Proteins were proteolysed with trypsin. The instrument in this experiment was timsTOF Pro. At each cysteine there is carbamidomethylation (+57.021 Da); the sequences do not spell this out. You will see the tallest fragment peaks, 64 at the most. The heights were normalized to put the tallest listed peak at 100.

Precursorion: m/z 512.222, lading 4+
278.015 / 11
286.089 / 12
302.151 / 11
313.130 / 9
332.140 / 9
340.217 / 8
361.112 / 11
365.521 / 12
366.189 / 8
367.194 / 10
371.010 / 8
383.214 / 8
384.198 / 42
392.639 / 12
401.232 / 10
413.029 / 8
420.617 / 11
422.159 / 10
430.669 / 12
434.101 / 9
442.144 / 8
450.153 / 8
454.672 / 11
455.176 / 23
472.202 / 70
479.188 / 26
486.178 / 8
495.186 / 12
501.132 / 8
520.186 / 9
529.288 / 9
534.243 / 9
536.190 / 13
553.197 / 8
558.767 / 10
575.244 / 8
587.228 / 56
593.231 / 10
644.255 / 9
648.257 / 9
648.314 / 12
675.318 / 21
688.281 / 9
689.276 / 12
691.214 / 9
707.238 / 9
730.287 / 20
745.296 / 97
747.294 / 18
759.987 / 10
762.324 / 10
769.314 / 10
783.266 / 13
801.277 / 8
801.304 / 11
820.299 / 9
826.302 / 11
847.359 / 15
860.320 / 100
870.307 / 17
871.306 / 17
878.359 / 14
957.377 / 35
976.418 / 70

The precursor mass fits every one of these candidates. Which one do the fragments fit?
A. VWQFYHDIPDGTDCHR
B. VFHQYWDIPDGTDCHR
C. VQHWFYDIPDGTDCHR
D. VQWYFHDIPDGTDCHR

Candidate B. Matching the b and y ions to the spectrum gives 9 for A, 11 for B, 9 for C and 9 for D.

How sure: very strong, 99%
Fragment ions: 366.189 b3-H2O | 384.198 b3 | 430.669 y7++ | 455.176 y3-NH3 | 472.202 y3 | 479.188 y8++ | 486.178 internal PDGTD | 587.228 y4 | 593.231 internal QYWD | 675.318 b5 | 688.281 y5 | 745.296 y6 | 860.320 y7 | 957.377 y8 | 976.418 b7